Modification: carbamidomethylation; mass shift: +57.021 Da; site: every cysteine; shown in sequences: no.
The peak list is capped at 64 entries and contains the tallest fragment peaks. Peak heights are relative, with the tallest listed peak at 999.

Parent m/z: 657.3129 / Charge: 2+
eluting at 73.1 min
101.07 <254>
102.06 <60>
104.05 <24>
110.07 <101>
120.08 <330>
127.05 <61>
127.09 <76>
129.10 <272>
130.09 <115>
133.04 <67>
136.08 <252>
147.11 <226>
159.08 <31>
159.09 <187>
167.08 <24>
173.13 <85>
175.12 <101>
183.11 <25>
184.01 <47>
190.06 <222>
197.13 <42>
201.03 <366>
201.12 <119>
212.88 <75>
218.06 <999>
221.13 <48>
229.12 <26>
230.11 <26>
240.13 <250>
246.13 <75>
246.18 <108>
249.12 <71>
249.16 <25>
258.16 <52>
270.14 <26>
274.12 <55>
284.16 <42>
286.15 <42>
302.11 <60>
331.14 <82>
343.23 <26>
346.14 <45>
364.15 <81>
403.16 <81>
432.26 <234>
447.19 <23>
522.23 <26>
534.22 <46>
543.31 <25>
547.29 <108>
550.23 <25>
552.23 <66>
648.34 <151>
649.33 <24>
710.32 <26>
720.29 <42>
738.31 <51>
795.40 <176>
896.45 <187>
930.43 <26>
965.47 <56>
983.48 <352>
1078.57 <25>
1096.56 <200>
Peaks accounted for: y1 +K (147.11), y2 +V (246.18), y3 +W (432.26), y4 +D (547.29), y5 +T (648.34), y6 +F (795.40), y7 +T (896.45), y8 +S (983.48), y9 +L (1096.56), b2 +GC (218.06), b3 +L (331.14), y1-H2O (129.10), y1-NH3 (130.09), y8-H2O (965.47), a2 (190.06), internal LS-CO (173.13), internal LS-H2O (183.11), internal LS (201.12), internal TF-CO (221.13), internal CL-CO (246.13), internal TF (249.12), internal WV-CO (258.16), internal CL (274.12), internal WV (286.15), internal DW (302.11), internal FTD-H2O (346.14), internal FTD (364.15), internal TDW (403.16), internal FTDW (550.23), imm(F) (120.08), imm(C(cam)) (133.04), imm(W) (159.09)
Potential peptides:
1. GCLSTFTDWVK | 99%
Formula: C59H88N14O18S | Intensity explained: 68% | Cleavages seen: 9 of 10 | From protein: Tetraspanin (DPMN_123724, A0A9D4GQW6) | Residues: 178-188 | Precursor neutral mass: 1312.611 Da | Order not shown by the fragments: G1-C2

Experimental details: organism=Dreissena polymorpha. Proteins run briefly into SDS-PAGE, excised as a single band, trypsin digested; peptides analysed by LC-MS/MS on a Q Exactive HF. The protease here was trypsin.